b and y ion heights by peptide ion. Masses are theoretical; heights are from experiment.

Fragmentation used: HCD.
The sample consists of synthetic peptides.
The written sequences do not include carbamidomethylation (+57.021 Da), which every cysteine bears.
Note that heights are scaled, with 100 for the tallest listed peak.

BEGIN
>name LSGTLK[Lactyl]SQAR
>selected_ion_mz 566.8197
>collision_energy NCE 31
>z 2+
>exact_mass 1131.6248
mz         Height     assignment
175.119    30         y1
201.123    62         b2
246.156    15         y2
258.145    11         b3
359.193    26         b4
374.215    18         y3
387.727    14         y6 2+
438.251    7          y7 2+
461.247    98         y4
466.762    4          y8 2+
472.277    6          b5
479.764    1          b9 2+
510.278    9          y9 2+
661.363    100        y5
672.393    1          b6
774.447    74         y6
875.495    17         y7
932.516    77         y8
1019.548   50         y9
END

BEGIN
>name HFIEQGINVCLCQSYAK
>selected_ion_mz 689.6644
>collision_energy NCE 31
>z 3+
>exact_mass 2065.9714
mz         Height     assignment
147.113    67         y1
218.150    38         y2
285.135    46         b2
328.164    39         b5 2+
356.674    24         b6 2+
378.671    11         y6 2+
381.213    32         y3
398.219    19         b3
413.216    23         b7 2+
435.213    12         y7 2+
468.245    17         y4
470.238    33         b8 2+
515.228    36         y8 2+
519.772    45         b9 2+
527.261    26         b4
596.304    29         y5
599.787    9          b10 2+
655.320    34         b5
678.326    13         y11 2+
712.341    91         b6
756.334    83         y6
770.866    5          y13 2+
825.425    37         b7
869.419    79         y7
939.468    42         b8
1029.449   100        y8
1038.537   4          b9
1128.518   26         y9
1198.567   3          b10
1242.561   29         y10
1311.651   11         b11
END

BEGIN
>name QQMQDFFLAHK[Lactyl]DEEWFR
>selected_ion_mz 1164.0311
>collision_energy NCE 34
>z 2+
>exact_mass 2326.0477
mz         Height     assignment
175.119    69         y1
257.124    37         b2
322.187    16         y2
388.165    23         b3
508.267    35         y3
609.781    13         y8 2+
637.309    23         y4
766.352    64         y5
848.910    12         y12 2+
881.379    34         y6
1035.973   12         y15 2+
1081.495   63         y7
1218.554   79         y8
1289.591   100        y9
1402.675   56         y10
1549.743   33         y11
1696.812   22         y12
1811.839   21         y13
END

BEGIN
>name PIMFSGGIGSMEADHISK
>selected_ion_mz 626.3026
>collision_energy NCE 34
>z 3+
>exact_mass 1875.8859
mz         Height     assignment
147.113    40         y1
211.144    100        b2
234.145    43         y2
342.185    23         b3
347.229    15         y3
484.288    29         y4
489.253    7          b4
509.237    12         y9 2+
537.748    13         y10 2+
594.290    8          y11 2+
599.315    22         y5
651.311    7          y13 2+
670.352    47         y6
690.328    34         b7
799.394    61         y7
930.435    38         y8
1017.467   20         y9
1074.488   90         y10
1244.594   6          y12
1301.615   11         y13
1388.647   23         y14
END